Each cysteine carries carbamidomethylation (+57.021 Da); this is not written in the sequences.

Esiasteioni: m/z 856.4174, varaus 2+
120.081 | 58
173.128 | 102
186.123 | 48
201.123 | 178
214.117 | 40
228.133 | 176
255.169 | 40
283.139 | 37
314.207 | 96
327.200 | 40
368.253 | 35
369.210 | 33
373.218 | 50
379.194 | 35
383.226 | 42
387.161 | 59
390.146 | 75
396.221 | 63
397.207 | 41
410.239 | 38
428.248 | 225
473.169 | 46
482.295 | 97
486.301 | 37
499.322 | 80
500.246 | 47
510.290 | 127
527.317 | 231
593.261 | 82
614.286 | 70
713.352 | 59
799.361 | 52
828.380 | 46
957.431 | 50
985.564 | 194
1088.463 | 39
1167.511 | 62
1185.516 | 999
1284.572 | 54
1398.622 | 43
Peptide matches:
1. SLLNVPMEDVNLSSGH (prob. 99%)
Elemental formula: C72H118N20O26S
Calculated mass: 1710.8247 Da
Precursor error: -2.6 ppm
Bonds covered: 11 of 15
Taxon: Homo sapiens
Order taken from the database: S1-L2, S13-H16
Fragment ions: 173.13 = a2, 186.12 = internal NV-CO, 201.12 = b2, 214.12 = internal NV, 228.13 = internal LN, 314.21 = b3, 327.20 = internal LNV, 387.16 = y4, 410.24 = b4-H2O, 428.25 = b4, 473.17 = internal PMED, 499.32 = a5, 500.25 = y5, 510.29 = b5-NH3, 527.32 = b5, 593.26 = y11 2+, 614.29 = y6, 713.35 = y7, 828.38 = y8, 957.43 = y9, 1088.46 = y10, 1167.51 = y11-H2O, 1185.52 = y11, 1284.57 = y12, 1398.62 = y13

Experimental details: Sampled organism(s): Homo sapiens. Fragmentation was done with HCD.